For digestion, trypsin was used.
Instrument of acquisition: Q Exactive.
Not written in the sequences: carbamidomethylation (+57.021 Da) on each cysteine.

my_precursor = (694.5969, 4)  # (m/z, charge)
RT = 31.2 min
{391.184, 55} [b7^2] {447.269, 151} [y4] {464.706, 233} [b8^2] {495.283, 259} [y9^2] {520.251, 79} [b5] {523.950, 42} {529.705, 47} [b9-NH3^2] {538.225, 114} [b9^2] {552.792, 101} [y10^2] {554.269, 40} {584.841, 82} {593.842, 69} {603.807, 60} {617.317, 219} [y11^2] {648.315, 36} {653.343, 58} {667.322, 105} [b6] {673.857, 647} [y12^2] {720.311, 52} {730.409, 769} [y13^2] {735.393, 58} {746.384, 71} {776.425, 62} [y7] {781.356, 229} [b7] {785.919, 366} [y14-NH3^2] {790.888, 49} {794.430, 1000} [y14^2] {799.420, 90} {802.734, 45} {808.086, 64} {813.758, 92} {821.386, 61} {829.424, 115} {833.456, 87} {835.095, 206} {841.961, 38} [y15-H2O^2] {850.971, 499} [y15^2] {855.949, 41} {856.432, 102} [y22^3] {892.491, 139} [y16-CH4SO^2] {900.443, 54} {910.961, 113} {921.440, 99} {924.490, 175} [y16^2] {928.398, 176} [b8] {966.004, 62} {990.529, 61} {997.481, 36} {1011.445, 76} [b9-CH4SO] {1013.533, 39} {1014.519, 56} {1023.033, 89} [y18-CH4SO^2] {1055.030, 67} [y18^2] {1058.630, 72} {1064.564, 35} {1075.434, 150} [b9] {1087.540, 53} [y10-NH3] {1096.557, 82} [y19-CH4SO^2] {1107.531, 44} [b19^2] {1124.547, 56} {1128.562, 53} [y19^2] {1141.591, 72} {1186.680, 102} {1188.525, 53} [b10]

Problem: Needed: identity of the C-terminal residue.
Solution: Arginine (R)

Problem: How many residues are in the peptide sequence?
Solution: 24 residues in total.

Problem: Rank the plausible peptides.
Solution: AHPDVFNM(ox)M(ox)LQILEDGRLTDSKGR
Confidence in the match: 0.99

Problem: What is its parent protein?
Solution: Chaperone protein ClpC1, chloroplastic (CLPC1, Q9FI56), residues 722 to 745 (other genes whose proteins hold it: 4).

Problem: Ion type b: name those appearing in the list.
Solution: b5, b6, b7, b8, b9, b10 and b19.